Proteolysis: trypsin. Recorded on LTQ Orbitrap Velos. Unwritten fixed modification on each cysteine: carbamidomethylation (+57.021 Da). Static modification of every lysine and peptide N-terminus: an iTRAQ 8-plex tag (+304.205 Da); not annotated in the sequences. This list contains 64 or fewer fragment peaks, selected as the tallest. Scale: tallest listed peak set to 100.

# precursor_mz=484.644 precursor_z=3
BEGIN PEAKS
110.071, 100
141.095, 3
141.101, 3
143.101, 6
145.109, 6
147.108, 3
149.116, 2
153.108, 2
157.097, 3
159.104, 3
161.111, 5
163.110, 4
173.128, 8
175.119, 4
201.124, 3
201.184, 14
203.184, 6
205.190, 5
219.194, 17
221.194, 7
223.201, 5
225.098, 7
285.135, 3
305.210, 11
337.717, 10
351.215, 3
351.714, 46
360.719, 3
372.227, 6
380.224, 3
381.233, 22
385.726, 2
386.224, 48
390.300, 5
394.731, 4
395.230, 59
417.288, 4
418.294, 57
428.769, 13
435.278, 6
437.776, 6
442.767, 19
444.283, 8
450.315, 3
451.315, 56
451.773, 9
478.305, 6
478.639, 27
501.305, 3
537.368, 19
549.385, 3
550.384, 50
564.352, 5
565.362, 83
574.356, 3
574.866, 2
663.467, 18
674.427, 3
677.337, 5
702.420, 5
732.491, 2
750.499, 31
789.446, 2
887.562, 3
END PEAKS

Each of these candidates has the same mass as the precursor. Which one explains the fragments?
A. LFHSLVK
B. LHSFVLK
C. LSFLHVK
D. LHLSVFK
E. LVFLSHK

A; LFHSLVK.

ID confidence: 99%
Peak assignments:
y1 +K: 451.32
y2 +V: 550.38
y3 +L: 663.47
y4 +S: 750.50
y5 +H: 887.56
y5 2+: 444.28
b1 +L: 418.29
b2 +F: 565.36
b3 +H: 702.42
b3 2+: 351.71
b4 +S: 789.45
b4 2+: 395.23
b5 2+ +L: 451.77
b6 2+ +V: 501.31
y4-H2O: 732.49
y5-H2O 2+: 435.28
b4-H2O 2+: 386.22
b5-H2O 2+: 442.77
a1: 390.30
a2: 537.37
a3: 674.43
precursor-H2O 3+: 478.64
int. SL-CO: 173.13
int. SL: 201.12
int. HS: 225.10
int. FH: 285.14
immonium H: 110.07
intact tag: 305.21